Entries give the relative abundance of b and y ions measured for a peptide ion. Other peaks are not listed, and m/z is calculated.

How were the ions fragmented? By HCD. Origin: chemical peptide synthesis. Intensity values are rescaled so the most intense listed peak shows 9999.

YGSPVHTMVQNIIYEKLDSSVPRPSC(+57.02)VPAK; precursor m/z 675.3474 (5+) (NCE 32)
```
147.113 5551 "y1"
218.150 1413 "y2"
221.092 9765 "b2"
308.124 2313 "b3"
315.203 9999 "y3"
321.156 487 "b6++"
486.734 379 "b9++"
504.245 897 "b5"
506.274 1532 "y9++"
547.631 1878 "y15+++"
550.763 762 "b10++"
574.302 1377 "y5"
590.645 828 "y16+++"
607.785 1625 "b11++"
642.840 3891 "y12++"
645.000 4060 "y17+++"
664.327 1645 "b12++"
682.694 5683 "y18+++"
700.354 3982 "y13++"
720.389 1235 "y19+++"
756.896 4724 "y14++"
758.387 4023 "y7"
758.403 4023 "y20+++"
788.063 2435 "b21+++"
820.943 4294 "y15++"
834.112 845 "y22+++"
872.448 1267 "b23+++"
885.464 4028 "y16++"
911.475 1192 "y24+++"
966.996 5229 "y17++"
972.461 1786 "b9"
1011.540 2269 "y9"
1023.538 2895 "y18++"
1052.527 871 "b28+++"
1100.519 1027 "b10"
1214.562 890 "b11"
```

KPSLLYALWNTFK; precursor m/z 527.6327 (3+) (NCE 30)
```
147.113 786 "y1"
226.155 465 "b2"
294.181 1007 "y2"
348.179 717 "y5++"
351.713 291 "b6++"
387.231 324 "b7++"
395.229 1160 "y3"
404.721 1014 "y6++"
426.271 1308 "b4"
509.272 3755 "y4"
539.355 5527 "b5"
695.351 9999 "y5"
702.419 4355 "b6"
773.456 7470 "b7"
808.435 4489 "y6"
879.472 2802 "y7"
886.540 1894 "b8"
1042.536 639 "y8"
```

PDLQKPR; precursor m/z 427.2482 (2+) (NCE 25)
```
213.087 7861 "b2"
272.172 4306 "y2"
321.208 5678 "y5++"
326.171 2274 "b3"
378.722 7983 "y6++"
400.267 4350 "y3"
454.230 1387 "b4"
528.325 7167 "y4"
582.325 865 "b5"
641.409 8578 "y5"
756.436 9999 "y6"
```

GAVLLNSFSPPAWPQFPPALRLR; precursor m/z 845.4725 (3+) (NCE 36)
```
129.066 368 "b2"
175.119 2273 "y1"
228.134 9999 "b3"
288.203 337 "y2"
341.218 3413 "b4"
363.243 265 "y6++"
411.769 1322 "y7++"
454.302 568 "b5"
597.859 2754 "y10++"
690.899 1011 "y11++"
725.478 333 "y6"
726.417 215 "y12++"
774.944 1997 "y13++"
822.531 2018 "y7"
823.470 7621 "y14++"
866.986 4211 "y15++"
940.520 2394 "y16++"
969.599 448 "y8"
984.036 4255 "y17++"
1041.058 7748 "y18++"
1097.600 3803 "y19++"
1154.142 892 "y20++"
1154.620 966 "b12"
1180.649 257 "b22++"
1194.711 3469 "y10"
1203.676 228 "y21++"
1380.790 545 "y11"
1548.880 461 "y13"
```